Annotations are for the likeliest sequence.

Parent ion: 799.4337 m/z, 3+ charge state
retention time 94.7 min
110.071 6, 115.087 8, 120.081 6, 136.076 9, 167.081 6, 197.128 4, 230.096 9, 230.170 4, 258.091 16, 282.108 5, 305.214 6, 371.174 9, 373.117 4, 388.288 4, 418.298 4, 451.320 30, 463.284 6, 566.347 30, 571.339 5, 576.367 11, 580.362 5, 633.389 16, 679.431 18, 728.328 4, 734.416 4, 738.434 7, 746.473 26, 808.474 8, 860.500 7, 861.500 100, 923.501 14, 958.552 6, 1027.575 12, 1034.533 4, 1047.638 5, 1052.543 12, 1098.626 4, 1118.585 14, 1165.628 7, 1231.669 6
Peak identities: 451.320 [y1 +K(tmtpro)] | 566.347 [y2 +D] | 679.431 [y3 +L] | 808.474 [y4 +E] | 923.501 [y5 +D] | 1052.543 [y6 +E] | 1165.628 [y7 +L] | 463.284 [b2 +(tmtpro)-SA] | 576.367 [b3 +L] | 633.389 [b4 +G] | 746.473 [b5 +L] | 861.500 [b6 +D] | 958.552 [b7 +P] | 1118.585 [b8 +C(cam)] | 1231.669 [b9 +L] | 1034.533 [y6-18] | 230.096 [int. PC(cam)-28] | 258.091 [int. PC(cam)] | 371.174 [int. PC(cam)L] | 373.117 [int. DPC(cam)] | 728.328 [int. PC(cam)LLED] | 305.214 [intact tag]
Possible identities:
1. (tmtpro)-SALGLDPC(cam)LLEDELDK(tmtpro)	0.99
Formula: C92[13C]14H176N20[15N]4O35S | Monoisotopic mass: 2395.2802 Da | Matched intensity: 77% | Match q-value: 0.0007 | From protein: Sodium-dependent neutral amino acid transporter SLC6A17 (Slc6a17, P31662) | Position in protein: 418-433 | Species: Rattus norvegicus | Observed mass: 2395.279 Da | Termini: one end was not made by the enzyme

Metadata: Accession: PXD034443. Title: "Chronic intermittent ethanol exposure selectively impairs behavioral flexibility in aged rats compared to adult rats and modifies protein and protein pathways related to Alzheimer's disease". The sample was sourced from Rattus norvegicus. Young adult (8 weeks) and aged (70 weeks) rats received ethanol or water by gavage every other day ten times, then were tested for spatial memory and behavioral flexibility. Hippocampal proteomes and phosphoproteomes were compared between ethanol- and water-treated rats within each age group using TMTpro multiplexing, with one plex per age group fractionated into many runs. Sample conditions: material: hippocampus; time: aged (70 weeks old at start); tmt mix: ethanol gavage and water gavage rats; fraction: 20. enzyme=trypsin. These spectra were measured on Q Exactive HF.